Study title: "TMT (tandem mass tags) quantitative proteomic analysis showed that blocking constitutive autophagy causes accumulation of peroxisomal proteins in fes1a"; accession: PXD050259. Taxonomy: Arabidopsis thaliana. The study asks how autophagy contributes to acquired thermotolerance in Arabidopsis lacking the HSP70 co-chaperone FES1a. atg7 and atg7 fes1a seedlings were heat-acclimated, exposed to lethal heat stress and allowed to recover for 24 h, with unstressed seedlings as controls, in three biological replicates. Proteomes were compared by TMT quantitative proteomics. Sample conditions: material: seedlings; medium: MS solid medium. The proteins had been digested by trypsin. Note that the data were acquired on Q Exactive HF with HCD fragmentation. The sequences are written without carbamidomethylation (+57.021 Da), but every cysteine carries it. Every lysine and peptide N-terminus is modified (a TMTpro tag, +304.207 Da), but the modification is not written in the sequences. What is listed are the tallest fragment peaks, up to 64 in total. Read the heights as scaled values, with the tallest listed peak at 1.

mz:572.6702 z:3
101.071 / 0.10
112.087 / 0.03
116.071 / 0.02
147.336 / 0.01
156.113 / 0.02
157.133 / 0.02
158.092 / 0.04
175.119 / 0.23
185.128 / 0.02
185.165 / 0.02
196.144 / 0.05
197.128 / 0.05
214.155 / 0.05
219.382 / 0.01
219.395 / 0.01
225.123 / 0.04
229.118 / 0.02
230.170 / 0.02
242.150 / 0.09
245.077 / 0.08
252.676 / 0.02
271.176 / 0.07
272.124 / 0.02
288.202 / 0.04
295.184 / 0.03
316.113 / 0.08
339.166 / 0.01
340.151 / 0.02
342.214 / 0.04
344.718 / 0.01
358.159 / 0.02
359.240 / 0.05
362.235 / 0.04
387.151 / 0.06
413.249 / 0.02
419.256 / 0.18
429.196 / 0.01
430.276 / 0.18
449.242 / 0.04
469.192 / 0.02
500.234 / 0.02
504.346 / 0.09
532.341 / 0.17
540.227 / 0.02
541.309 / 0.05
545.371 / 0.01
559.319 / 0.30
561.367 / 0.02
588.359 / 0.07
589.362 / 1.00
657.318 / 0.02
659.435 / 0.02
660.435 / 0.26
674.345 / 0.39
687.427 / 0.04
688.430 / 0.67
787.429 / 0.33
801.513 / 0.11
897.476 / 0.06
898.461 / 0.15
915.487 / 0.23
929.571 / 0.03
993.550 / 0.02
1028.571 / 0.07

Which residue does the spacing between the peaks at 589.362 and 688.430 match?
Gap of 99.068 observed, consistent with residue mass 99.068 for valine (V).

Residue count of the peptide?
The peptide is 14 residues long.

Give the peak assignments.
175.119: y1 +R, 288.202: y2 +L, 359.240: y3 +A, 430.276: y4 +A, 559.319: y5 +E, 674.345: y6 +D, 787.429: y7 +I, 915.487: y8 +Q, 1028.571: y9 +I, 362.235: b1 +G, 419.256: b2 +G, 532.341: b3 +I, 589.362: b4 +G, 688.430: b5 +V, 801.513: b6 +I, 929.571: b7 +Q, 158.092: y1-NH3, 271.176: y2-NH3, 342.214: y3-NH3, 413.249: y4-NH3, 541.309: y5-H2O, 657.318: y6-NH3, 897.476: y8-H2O, 898.461: y8-NH3, 449.242: y8-H2O++, 504.346: a3, 561.367: a4, 660.435: a5, 157.133: AL-CO internal, 185.128: AL internal, 214.155: IQ-CO internal, 229.118: ID internal, 242.150: IQ internal, 245.077: DE internal, 272.124: EAA internal, 316.113: DEA internal, 340.151: IDE-H2O internal, 358.159: IDE internal, 387.151: DEAA internal, 429.196: IDEA internal, 101.071: immonium Q, 112.087: immonium R-NH3

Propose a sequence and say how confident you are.
GGIGVIQIDEAALR
Reliability: 99%